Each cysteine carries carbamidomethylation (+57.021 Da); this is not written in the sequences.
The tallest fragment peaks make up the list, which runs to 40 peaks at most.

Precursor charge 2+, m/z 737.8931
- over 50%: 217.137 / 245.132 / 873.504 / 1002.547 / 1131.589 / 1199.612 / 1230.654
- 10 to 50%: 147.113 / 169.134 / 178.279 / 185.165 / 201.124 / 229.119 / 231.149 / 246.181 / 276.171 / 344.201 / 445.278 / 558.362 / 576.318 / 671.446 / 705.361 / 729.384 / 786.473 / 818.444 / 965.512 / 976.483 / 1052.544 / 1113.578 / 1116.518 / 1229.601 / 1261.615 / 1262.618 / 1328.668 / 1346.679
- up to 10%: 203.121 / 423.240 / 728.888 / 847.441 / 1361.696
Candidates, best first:
1) KFFSFIEGCLVK	confident, 99%
Mods: only the fixed ones; Calculated mass: 1473.7690 Da; Error: +1.8 ppm; Share of listed intensity explained: 31%
Identified fragments: 147.113 (y1); 246.181 (y2); 276.171 (b2); 423.240 (b3); 576.318 (y5); 705.361 (y6); 728.888 (parent-H2O++); 729.384 (parent-NH3++); 818.444 (y7); 965.512 (y8); 1052.544 (y9); 1116.518 (b9); 1199.612 (y10); 1229.601 (b10); 1328.668 (b11); 1346.679 (y11)
Likely also present: LMVEESDLLGQLK/2 at m/z 737.89, with 245.132 (b2); 344.201 (b3); 445.278 (y4); 558.362 (y5); 671.446 (y6); 786.473 (y7); 873.504 (y8); 1002.547 (y9); 1131.589 (y10); 1230.654 (y11); 1361.696 (y12)

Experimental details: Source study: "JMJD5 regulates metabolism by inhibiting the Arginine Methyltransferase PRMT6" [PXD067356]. The study covers Homo sapiens and Mus musculus. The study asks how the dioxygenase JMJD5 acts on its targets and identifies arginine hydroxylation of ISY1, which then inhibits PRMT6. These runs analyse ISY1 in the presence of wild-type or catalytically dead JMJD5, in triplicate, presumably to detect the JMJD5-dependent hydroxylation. Recorded for this sample: genotype: JMJD5 catalytically dead mutant. Proteolytic enzyme: trypsin. Tandem mass spectra were obtained on Orbitrap Fusion Lumos by means of HCD fragmentation.